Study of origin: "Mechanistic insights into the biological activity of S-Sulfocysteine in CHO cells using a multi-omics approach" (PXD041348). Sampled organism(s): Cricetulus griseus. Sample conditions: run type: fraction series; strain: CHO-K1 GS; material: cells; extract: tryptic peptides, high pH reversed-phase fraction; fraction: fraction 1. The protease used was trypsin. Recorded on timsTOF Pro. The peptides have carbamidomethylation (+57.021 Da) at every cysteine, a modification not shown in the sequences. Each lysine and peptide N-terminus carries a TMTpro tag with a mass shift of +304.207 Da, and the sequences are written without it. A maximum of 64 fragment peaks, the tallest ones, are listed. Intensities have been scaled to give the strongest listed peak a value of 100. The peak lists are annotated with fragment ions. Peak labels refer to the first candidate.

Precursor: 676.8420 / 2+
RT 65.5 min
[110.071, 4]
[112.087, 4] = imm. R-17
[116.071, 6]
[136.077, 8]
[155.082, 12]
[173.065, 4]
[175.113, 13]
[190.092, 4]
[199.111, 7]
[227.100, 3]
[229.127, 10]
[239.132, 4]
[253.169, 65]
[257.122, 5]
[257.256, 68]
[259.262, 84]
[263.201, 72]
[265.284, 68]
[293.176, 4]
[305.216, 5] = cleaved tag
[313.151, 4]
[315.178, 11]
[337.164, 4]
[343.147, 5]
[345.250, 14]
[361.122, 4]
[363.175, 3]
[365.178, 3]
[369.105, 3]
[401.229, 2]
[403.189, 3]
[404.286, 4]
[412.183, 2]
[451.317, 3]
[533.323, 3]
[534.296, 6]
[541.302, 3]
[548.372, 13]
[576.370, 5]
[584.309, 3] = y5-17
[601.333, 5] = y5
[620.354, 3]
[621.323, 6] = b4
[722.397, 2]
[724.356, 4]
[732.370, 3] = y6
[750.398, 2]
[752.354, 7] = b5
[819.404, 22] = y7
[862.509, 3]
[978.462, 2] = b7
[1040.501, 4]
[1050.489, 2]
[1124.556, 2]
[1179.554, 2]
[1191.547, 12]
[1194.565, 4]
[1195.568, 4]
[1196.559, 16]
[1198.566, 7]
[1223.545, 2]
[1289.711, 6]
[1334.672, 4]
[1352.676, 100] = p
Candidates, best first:
* GGDSMPESLR	0.90
PTMs: only the fixed ones | Molecular formula: C49[13C]7H94N14[15N]2O20S | Monoisotopic mass: 1351.6727 Da | Matched intensity: 20% | Cleavages seen: 4 of 9 | From protein: UDP-glucose 4-epimerase (Gale, A0A9J7K2W2) | Location: 57-66 | Organism: Cricetulus griseus | Precursor neutral mass: 1351.669 Da | Order not fixed by the main ion series: G1-D3, P6-E7, S8-R10